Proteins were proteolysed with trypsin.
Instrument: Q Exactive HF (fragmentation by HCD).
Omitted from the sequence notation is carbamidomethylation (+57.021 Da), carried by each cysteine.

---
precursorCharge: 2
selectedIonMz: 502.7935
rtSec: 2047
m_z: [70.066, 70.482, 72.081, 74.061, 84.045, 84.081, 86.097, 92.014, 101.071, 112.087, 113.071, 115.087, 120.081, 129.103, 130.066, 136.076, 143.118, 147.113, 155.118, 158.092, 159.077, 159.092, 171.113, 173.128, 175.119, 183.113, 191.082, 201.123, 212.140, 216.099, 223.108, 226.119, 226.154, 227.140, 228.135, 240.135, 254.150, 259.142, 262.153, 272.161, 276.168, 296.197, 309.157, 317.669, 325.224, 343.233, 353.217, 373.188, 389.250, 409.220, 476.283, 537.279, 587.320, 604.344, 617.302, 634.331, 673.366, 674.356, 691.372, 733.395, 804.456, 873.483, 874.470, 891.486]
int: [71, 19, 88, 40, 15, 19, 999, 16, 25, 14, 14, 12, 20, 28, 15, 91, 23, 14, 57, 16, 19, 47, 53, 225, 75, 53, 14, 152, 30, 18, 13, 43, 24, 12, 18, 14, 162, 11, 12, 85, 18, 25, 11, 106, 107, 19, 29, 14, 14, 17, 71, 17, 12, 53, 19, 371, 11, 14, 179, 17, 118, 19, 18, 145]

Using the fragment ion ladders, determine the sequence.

Converting the precursor at m/z 502.7935 (2+) to neutral mass gives 1003.572 Da.

y series read C-terminus first; origin at water plus a proton (19.018):
y1 175.119: +156.101 = R
y2 276.168: +101.049 = T
y3 389.250: +113.082 = L/I
y4 476.283: +87.033 = S
y5 604.344: +128.061 = Q
y6 691.372: +87.028 = S
y7 804.456: +113.084 = L/I
y8 891.486: +87.030 = S
Taking the last y ion from MH+ leaves 113.09 = L/I

matched_peptide = ISLSQSLTR; calculated_mass = 1003.566 Da. Note that the steps do not separate L from I.

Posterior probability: 0.90
Peak identities:
74.061	imm(T)
84.045	imm(Q-NH3)
86.097	imm(L/I)
101.071	imm(Q)
112.087	imm(R-NH3)
158.092	y1-NH3
173.128	a2
175.119	y1
183.113	b2-H2O
201.123	b2
216.099	int SQ
259.142	y2-NH3
276.168	y2
296.197	b3-H2O
389.250	y3
476.283	y4
587.320	y5-NH3
604.344	y5
673.366	y6-H2O
691.372	y6
804.456	y7
873.483	y8-H2O
874.470	y8-NH3
891.486	y8
Probable second peptide in the scan: LGTVPQFSR (2+), giving b2 171.113, y2 262.153, b3 272.161, y3 409.220, y4 537.279, y5 634.331, y6 733.395